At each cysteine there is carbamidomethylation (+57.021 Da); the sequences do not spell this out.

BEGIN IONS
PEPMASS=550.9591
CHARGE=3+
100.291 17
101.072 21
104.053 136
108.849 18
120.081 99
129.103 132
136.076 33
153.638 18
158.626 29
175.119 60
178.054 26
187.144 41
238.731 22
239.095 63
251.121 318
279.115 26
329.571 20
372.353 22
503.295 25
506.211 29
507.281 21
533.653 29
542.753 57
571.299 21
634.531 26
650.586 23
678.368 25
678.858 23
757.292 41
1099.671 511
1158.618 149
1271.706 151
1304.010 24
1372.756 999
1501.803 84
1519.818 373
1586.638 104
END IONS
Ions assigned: 1158.618 (y10), 1271.706 (y11 +I), 1372.756 (y12 +T), 1519.818 (y13 +F), 507.281 (y13+++), 279.115 (b2 +MF), 129.103 (y1-H2O), 571.299 (y10-NH3++), 678.368 (y12-NH3++), 1501.803 (y13-H2O), 251.121 (a2), 101.072 (imm Q), 104.053 (imm M), 120.081 (imm F)
Possible identities:
* MFTINAEVRKEQGK (0.90)
Explained intensity: 67% | Bond coverage: 4 of 13 | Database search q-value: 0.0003 | Measured neutral mass: 1649.855 Da

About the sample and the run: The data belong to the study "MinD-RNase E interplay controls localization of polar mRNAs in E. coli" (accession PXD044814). Sample from Escherichia coli. Recorded for this sample: strain: chi1488 (minicell-producing); material: minicells (cell poles); extract: anti-GFP pull-down of MS2-GFP-bound RNA, on-bead tryptic digest. Digestion enzyme: trypsin. Note that the instrument was Q Exactive Plus. Fragment peaks have been charge-reduced to 1+ wherever their charge could be determined.